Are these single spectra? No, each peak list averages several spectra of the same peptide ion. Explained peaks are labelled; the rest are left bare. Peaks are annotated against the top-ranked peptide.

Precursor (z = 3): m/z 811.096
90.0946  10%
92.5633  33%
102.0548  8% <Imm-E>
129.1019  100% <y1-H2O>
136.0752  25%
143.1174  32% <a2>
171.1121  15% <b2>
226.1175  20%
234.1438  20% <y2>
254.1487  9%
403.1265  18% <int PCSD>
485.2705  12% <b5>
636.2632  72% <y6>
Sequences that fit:
1) GIDKAVTAAVEELKALSVPCSDSK: 60%

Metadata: The biological material was derived from Escherichia coli. Dissociation method: HCD.